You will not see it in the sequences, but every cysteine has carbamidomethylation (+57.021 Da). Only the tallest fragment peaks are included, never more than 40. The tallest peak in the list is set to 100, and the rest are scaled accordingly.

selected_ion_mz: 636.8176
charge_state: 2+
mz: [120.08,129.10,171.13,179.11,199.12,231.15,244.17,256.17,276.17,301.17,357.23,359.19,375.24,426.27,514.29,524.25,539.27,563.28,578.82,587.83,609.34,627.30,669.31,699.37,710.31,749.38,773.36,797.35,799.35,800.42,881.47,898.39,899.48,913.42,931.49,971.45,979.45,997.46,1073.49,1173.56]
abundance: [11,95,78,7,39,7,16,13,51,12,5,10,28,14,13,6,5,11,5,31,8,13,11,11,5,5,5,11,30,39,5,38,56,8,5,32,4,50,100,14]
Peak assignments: 129.10 -> y1-H2O | 899.48 -> y9-H3PO4 | 276.17 -> b2 | 997.46 -> y9 | 800.42 -> y8-H3PO4 | 898.39 -> y8 | 587.83 -> prec-H3PO4(2+) | 375.24 -> b3 | 244.17 -> y2 | 426.27 -> y4-H3PO4 | 514.29 -> y10-H3PO4(2+) | 120.08 -> imm. F | 699.37 -> y7-H3PO4 | 563.28 -> y10(2+) | 797.35 -> y7 | 524.25 -> y4 | 357.23 -> b3-H2O | 749.38 -> b7 | 931.49 -> b9-H3PO4 | 710.31 -> y6 | 979.45 -> y9-H2O
Sequences that fit: {"FKVTSADLS(+79.97)PK": "99%"}
PTMs: phosphorylation on S9 | Elemental formula: C54H90N13O20P | Mass error: +3.4 ppm | Bonds covered: 7 of 10 | Order taken from the database: A6-D7, L8-S9, P10-K11

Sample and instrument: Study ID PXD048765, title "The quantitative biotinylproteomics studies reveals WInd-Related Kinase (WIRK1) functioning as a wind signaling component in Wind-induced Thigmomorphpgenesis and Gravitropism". Sampled organism(s): Arabidopsis thaliana. Conditions of this sample: material: aerial parts; treatment: wind 4 m/s for 5 min; genotype: MKK1-TurboID transgenic. MS/MS acquired on Orbitrap Fusion Lumos.